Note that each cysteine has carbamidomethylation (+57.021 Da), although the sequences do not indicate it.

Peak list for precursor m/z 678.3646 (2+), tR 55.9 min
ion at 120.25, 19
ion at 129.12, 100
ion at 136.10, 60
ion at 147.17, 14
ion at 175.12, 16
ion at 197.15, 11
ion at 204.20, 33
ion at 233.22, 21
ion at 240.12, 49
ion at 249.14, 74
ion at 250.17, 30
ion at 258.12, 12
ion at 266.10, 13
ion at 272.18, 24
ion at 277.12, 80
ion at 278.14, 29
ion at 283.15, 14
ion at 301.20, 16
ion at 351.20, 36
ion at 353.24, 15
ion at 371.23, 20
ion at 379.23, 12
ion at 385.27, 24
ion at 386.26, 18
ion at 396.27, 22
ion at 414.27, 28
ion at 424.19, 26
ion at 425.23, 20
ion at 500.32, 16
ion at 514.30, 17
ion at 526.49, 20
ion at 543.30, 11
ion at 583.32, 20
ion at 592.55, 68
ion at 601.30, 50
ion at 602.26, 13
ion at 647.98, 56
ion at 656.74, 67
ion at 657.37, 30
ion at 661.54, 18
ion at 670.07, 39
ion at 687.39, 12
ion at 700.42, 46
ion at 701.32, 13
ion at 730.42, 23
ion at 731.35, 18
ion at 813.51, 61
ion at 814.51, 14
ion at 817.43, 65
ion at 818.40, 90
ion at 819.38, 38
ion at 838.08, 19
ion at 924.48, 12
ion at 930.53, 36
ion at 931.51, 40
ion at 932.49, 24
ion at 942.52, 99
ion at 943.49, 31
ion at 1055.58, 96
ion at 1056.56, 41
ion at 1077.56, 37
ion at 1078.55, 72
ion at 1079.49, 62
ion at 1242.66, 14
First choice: (carb)-EKLELVSYFGK
Chance of being right: 70%
Close rivals: EK(carb)LELVSYFGK (prob. 10%)
Precursor neutral mass: 1354.715 Da
Fragment ions (top candidate): 147.17: y1 | 204.20: y2 | 351.20: y3 | 514.30: y4 | 601.30: y5 | 700.42: y6 | 813.51: y7 | 942.52: y8 | 1055.58: y9 | 592.55: y10^2+ | 301.20: b2 | 414.27: b3 | 543.30: b4 | 129.12: y1-H2O | 924.48: y8-H2O | 283.15: b2-H2O | 396.27: b3-H2O | 583.32: y5-H2O or y10-H2O^2+ | 120.25: imm. F | 136.10: imm. Y | 602.26: y5 iso1 | 701.32: y6 iso1 | 814.51: y7 iso1 | 943.49: y8 iso1 | 1056.56: y9 iso1

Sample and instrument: The sample originates from Mus musculus. The digest was prepared with trypsin. MS instrument: Orbitrap Fusion ETD | fragmentation: HCD. Expect fragment mass errors of up to 0.5 m/z.